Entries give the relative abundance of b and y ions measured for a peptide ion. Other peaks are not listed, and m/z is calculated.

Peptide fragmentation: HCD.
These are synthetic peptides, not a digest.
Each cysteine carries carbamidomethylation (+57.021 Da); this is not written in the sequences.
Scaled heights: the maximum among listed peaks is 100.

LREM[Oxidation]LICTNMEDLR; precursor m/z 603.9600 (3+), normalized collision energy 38
175.119 ... 27 [y(1)+]
270.192 ... 4 [b(2)+]
273.639 ... 15 [b(4)++]
288.203 ... 100 [y(2)+]
330.181 ... 5 [b(5)++]
399.235 ... 9 [b(3)+]
403.230 ... 13 [y(3)+]
532.273 ... 20 [y(4)+]
546.270 ... 45 [b(4)+]
659.354 ... 61 [b(5)+]
663.313 ... 21 [y(5)+]
772.439 ... 22 [b(6)+]
777.356 ... 19 [y(6)+]
878.404 ... 24 [y(7)+]
932.469 ... 3 [b(7)+]
1033.517 ... 1 [b(8)+]
1038.434 ... 23 [y(8)+]
1151.518 ... 1 [y(9)+]

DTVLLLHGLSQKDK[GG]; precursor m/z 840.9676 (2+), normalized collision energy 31
217.082 ... 12 [b(2)+]
261.156 ... 28 [y(1)+]
316.150 ... 57 [b(3)+]
376.183 ... 34 [y(2)+]
429.234 ... 72 [b(4)+]
504.278 ... 26 [y(3)+]
513.770 ... 28 [y(8)++]
542.318 ... 55 [b(5)+]
570.312 ... 9 [y(9)++]
626.854 ... 18 [y(10)++]
632.336 ... 6 [y(4)+]
655.403 ... 18 [b(6)+]
683.396 ... 30 [y(11)++]
710.893 ... 18 [b(13)++]
719.368 ... 31 [y(5)+]
732.930 ... 9 [y(12)++]
783.454 ... 11 [y(13)++]
792.461 ... 27 [b(7)+]
832.452 ... 41 [y(6)+]
849.483 ... 13 [b(8)+]
889.474 ... 82 [y(7)+]
962.567 ... 23 [b(9)+]
1026.533 ... 100 [y(8)+]
1139.617 ... 54 [y(9)+]
1177.658 ... 9 [b(11)+]
1252.701 ... 25 [y(10)+]
1305.753 ... 11 [b(12)+]
1365.785 ... 9 [y(11)+]
1420.779 ... 9 [b(13)+]

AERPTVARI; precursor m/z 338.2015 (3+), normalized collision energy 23
179.098 ... 2 [b(3)++]
201.087 ... 4 [b(2)+]
229.658 ... 2 [y(4)++]
278.148 ... 3 [b(5)++]
288.203 ... 2 [y(2)+]
328.708 ... 3 [y(6)++]
357.188 ... 7 [b(3)+]
359.240 ... 39 [y(3)+]
406.759 ... 46 [y(7)++]
458.309 ... 17 [y(4)+]
471.280 ... 100 [y(8)++]
555.289 ... 19 [b(5)+]
559.356 ... 5 [y(5)+]
654.357 ... 1 [b(6)+]
656.409 ... 4 [y(6)+]

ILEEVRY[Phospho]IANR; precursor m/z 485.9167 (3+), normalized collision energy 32
175.119 ... 7 [y(1)+]
227.175 ... 7 [b(2)+]
289.162 ... 2 [y(2)+]
360.199 ... 4 [y(3)+]
436.711 ... 2 [y(6)++]
473.283 ... 2 [y(4)+]
486.245 ... 22 [y(7)++]
550.766 ... 13 [y(8)++]
615.287 ... 74 [y(9)++]
671.829 ... 100 [y(10)++]
716.313 ... 3 [y(5)+]

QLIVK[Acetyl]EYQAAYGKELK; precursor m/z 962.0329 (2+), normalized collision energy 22
147.113 ... 14 [y(1)+]
242.150 ... 36 [b(2)+]
260.197 ... 17 [y(2)+]
355.234 ... 82 [b(3)+]
454.302 ... 28 [b(4)+]
574.356 ... 61 [y(5)+]
624.408 ... 20 [b(5)+]
737.419 ... 23 [y(6)+]
784.920 ... 36 [y(13)++]
808.456 ... 33 [y(7)+]
832.438 ... 26 [b(14)++]
841.462 ... 100 [y(14)++]
879.493 ... 23 [y(8)+]
888.980 ... 32 [b(15)++]
1007.552 ... 23 [y(9)+]
1170.615 ... 66 [y(10)+]
1186.647 ... 27 [b(10)+]
1299.658 ... 92 [y(11)+]
1469.763 ... 72 [y(12)+]
1568.832 ... 76 [y(13)+]

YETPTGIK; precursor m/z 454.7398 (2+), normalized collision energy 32
147.113 ... 13 [y(1)+]
258.163 ... 7 [y(5)++]
260.197 ... 4 [y(2)+]
293.113 ... 48 [b(2)+]
308.687 ... 2 [y(6)++]
317.218 ... 19 [y(3)+]
394.161 ... 3 [b(3)+]
418.266 ... 13 [y(4)+]
515.319 ... 70 [y(5)+]
616.366 ... 100 [y(6)+]
745.409 ... 41 [y(7)+]

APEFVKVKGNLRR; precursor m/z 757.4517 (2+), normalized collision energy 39
169.097 ... 39 [b(2)+]
175.119 ... 100 [y(1)+]
298.140 ... 65 [b(3)+]
331.220 ... 3 [y(2)+]
445.208 ... 33 [b(4)+]
485.817 ... 19 [y(8)++]
535.351 ... 8 [y(9)++]
544.277 ... 17 [b(5)+]
608.885 ... 29 [y(10)++]
615.369 ... 14 [y(5)+]
670.396 ... 3 [b(12)++]
672.372 ... 6 [b(6)+]
673.407 ... 9 [y(11)++]
721.933 ... 23 [y(12)++]
743.464 ... 20 [y(6)+]
771.440 ... 7 [b(7)+]
842.532 ... 18 [y(7)+]
970.627 ... 22 [y(8)+]
1069.695 ... 9 [y(9)+]
1216.764 ... 4 [y(10)+]
1339.784 ... 7 [b(12)+]

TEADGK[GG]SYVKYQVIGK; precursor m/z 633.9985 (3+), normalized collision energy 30
147.113 ... 7 [y(1)+]
204.134 ... 20 [y(2)+]
231.098 ... 52 [b(2)+]
302.135 ... 5 [b(3)+]
317.218 ... 12 [y(3)+]
416.287 ... 5 [y(4)+]
417.162 ... 2 [b(4)+]
418.255 ... 3 [y(7)++]
544.345 ... 3 [y(5)+]
549.321 ... 1 [y(9)++]
592.837 ... 4 [y(10)++]
707.409 ... 9 [y(6)+]
713.906 ... 5 [y(11)++]
716.321 ... 1 [b(6)+]
742.417 ... 28 [y(12)++]
792.389 ... 1 [b(13)++]
799.930 ... 27 [y(13)++]
835.449 ... 100 [y(14)++]
899.970 ... 11 [y(15)++]
934.572 ... 6 [y(8)+]
1097.635 ... 3 [y(9)+]
1184.667 ... 8 [y(10)+]